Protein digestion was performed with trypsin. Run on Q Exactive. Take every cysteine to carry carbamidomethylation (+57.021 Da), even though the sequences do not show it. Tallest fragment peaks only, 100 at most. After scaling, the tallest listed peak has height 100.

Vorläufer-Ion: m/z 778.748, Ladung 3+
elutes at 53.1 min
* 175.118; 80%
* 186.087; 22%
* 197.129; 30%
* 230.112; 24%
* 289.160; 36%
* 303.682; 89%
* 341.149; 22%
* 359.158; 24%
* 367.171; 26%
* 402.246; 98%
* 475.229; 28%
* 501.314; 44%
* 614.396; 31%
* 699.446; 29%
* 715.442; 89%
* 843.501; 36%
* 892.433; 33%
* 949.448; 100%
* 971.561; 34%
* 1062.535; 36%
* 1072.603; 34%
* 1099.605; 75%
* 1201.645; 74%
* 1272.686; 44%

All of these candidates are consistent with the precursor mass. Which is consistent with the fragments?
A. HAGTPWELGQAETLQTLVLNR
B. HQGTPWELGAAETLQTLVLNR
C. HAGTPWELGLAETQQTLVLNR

C, i.e. HAGTPWELGLAETQQTLVLNR. The counts of b and y ions that match are 11 for A, 9 for B and 16 for C.

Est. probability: 0.99
Explained peaks: 175.118 y1, 230.112 internal TQ, 289.160 y2, 367.171 b4, 402.246 y3, 475.229 b9²⁺, 501.314 y4, 614.396 y5, 715.442 y6, 843.501 y7, 892.433 b8, 949.448 b9, 971.561 y8, 1062.535 b10, 1072.603 y9, 1201.645 y10, 1272.686 y11